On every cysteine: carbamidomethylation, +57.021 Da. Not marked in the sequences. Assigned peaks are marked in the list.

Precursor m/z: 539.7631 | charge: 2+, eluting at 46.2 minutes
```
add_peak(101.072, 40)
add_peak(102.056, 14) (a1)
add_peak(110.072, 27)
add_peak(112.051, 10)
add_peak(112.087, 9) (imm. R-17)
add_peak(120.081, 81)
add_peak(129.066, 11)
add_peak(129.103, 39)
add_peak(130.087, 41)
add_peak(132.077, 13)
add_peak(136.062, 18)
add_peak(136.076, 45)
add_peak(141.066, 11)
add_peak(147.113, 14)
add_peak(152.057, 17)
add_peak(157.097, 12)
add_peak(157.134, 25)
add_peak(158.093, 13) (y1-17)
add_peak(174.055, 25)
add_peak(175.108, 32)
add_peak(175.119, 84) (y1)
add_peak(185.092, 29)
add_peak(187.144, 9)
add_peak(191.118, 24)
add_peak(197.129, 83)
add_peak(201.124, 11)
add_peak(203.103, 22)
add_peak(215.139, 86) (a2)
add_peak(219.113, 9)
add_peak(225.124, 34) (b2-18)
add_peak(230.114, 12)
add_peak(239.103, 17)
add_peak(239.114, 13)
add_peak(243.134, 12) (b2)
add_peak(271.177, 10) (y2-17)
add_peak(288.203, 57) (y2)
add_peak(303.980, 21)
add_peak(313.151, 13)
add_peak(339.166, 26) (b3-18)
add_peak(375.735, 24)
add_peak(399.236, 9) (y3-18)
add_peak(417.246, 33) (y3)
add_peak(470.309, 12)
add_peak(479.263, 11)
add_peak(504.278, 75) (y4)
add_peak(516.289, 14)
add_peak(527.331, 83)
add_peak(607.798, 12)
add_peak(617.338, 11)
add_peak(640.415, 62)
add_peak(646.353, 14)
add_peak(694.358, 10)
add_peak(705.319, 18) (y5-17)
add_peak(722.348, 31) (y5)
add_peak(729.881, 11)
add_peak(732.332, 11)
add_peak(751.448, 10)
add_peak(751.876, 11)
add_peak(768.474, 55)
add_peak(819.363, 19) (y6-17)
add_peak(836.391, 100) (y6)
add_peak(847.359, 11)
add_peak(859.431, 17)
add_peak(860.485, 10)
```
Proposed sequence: ELNW[+31.9898]SELR - 90%
Mods: dioxidation on W4; Formula: C46H71N13O17; Backbone bonds with an ion: 6 of 7; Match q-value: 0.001; Protein match: Glycerol-3-phosphate dehydrogenase, mitochondrial (Gpd2, Q64521); Taxon: Mus musculus; Measured neutral mass: 1077.512 Da; Stretches of unproven order: E1-L2

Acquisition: Species sampled: Mus musculus. Sample conditions: material: brain hemisphere dissociated cells; genotype: wild type (R6/2 littermate); treatment: UV cross-linked (254 nm); extract: oligo(dT) pull-down of RNA-bound peptides; method: Q Exactive HF, C18 nanoLC, DDA. The protease here was trypsin. Fragmentation used: HCD.